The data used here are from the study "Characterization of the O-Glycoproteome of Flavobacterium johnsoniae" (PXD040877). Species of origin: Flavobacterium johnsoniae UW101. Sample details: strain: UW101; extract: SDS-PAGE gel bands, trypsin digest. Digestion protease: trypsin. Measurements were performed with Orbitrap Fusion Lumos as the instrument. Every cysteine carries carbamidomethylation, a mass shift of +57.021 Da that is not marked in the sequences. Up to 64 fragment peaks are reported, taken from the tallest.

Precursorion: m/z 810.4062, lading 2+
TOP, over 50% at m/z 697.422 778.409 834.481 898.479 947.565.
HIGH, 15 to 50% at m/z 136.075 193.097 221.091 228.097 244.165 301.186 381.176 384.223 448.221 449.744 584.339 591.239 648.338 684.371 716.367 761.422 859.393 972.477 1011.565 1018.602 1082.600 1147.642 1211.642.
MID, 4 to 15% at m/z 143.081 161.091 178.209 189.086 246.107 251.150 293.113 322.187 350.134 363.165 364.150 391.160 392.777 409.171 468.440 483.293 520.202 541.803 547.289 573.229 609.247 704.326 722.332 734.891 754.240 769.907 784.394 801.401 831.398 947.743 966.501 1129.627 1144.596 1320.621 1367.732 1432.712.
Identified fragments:
136.075	imm Y
161.091	a2
189.086	b2
193.097	internal-GY-CO
221.091	internal-GY
228.097	b3-H2O
244.165	y2
246.107	b3
251.150	internal-LH
293.113	internal-YE
301.186	y3
322.187	internal-ALH
350.134	internal-GYE
364.150	internal-YEA
381.176	a4
384.223	y4-CH4SO
391.160	b4-H2O
409.171	b4
448.221	y4
449.744	y8^2
483.293	y5-CH4SO
520.202	b5-H2O
541.803	y10^2
547.289	y5
584.339	y6-CH4SO
591.239	b6-H2O
609.247	b6
648.338	y6
684.371	y13-CH4SO^2
697.422	y7-CH4SO
704.326	b7-H2O
716.367	y13^2
722.332	b7
761.422	y7
778.409	precursor-CH4SO^2
801.401	precursor-H2O^2
831.398	a8
834.481	y8-CH4SO
859.393	b8
898.479	y8
947.565	y9-CH4SO
972.477	b9
1011.565	y9
1018.602	y10-CH4SO
1082.600	y10
1147.642	y11-CH4SO
1211.642	y11
1367.732	y13-CH4SO
Match: STGYEALHITVM[Oxidation]GPK - secure
Modifications: oxidation on M12 | Elemental formula: C71H114N18O23S | Calculated monoisotopic mass: 1618.8025 Da | Precursor error: -2.9 ppm | From protein: (P)ppGpp synthetase I, SpoT/RelA (Fjoh_2223, A5FHR5) | Location: 319-333 | Organism: Flavobacterium johnsoniae | Neutral mass: 1618.798 Da | Residues whose order the peaks leave open: S1-T2, P14-K15